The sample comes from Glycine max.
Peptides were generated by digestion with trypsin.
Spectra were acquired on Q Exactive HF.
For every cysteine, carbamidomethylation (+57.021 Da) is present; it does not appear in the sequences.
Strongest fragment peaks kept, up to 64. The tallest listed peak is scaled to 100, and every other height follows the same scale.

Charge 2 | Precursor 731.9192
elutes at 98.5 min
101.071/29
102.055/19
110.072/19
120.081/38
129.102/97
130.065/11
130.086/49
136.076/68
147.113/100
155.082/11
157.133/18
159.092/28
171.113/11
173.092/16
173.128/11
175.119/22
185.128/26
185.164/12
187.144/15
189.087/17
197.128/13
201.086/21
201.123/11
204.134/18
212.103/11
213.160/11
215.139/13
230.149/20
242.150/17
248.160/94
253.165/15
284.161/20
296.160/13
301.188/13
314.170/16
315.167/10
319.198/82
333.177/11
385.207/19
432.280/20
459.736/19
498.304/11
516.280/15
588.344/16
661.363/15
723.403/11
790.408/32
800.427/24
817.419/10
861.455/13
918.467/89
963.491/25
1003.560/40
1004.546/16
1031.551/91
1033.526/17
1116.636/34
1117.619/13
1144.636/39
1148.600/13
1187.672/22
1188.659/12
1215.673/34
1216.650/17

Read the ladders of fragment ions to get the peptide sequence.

The neutral mass calculated from the precursor m/z 731.9192 and charge 2+ is 1461.824 Da.

y series | from C-terminus | start H2O + H+ (19.018):
y1 147.113: +128.095 = K
y2 248.160: +101.047 = T
y3 319.198: +71.038 = A
y4 432.280: +113.082 = L/I
The gap from the last y ion to the whole peptide (MH+) is 1030.55, which corresponds to residues not identified by this step

b series from the N-terminal end, starting value H+ (1.007):
b? 498.304: +497.297 = residues not identified by this step
b? 661.363: +163.059 = Y
b? 790.408: +129.045 = E
b? 918.467: +128.059 = Q
b? 1031.551: +113.084 = L/I
b? 1144.636: +113.085 = L/I
b? 1215.673: +71.037 = A
Beyond the last b ion, up to the whole peptide (MH+, less water): 229.15 = a gap (could be K + T, in either order)

These singly charged ions give only part of the sequence: [497.297 Da]YEQLLATK. Mass does not tell L from I, so L stands for either.

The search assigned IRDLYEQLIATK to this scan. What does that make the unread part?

IRDL accounts for the 497.297 gap (calc. 497.296).
Its calculated mass is 1461.819 Da, and the precursor gives 1461.824.

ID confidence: high
Identified fragments: 147.113 (y1), 129.102 (y1-H2O), 248.160 (y2), 1031.551 (b8), 918.467 (b7), 319.198 (y3), 136.076 (immonium Y), 130.086 (y1-NH3), 1003.560 (a8), 1144.636 (b9), 1215.673 (b10), 1116.636 (a9), 790.408 (b6), 101.071 (immonium Q), 185.128 (IA internal), 1187.672 (a10), 432.280 (y4), 230.149 (y2-H2O), 459.736 (b7(2+)), 102.055 (immonium E), 157.133 (IA-CO internal), 242.150 (QL internal), 173.092 (AT internal), 253.165 (b2-NH3), 516.280 (b8(2+)), 661.363 (b5), 301.188 (y3-H2O), 498.304 (b4), 723.403 (p-NH3(2+)), 155.082 (AT-H2O internal)
Probably co-isolated: EAIAIYPDLSNVR, charge 2, m/z 730.89; its peaks: 175.119 (y1), 201.086 (b2), 314.170 (b3), 385.207 (b4), 588.344 (y5), 800.427 (y7), 963.491 (y8)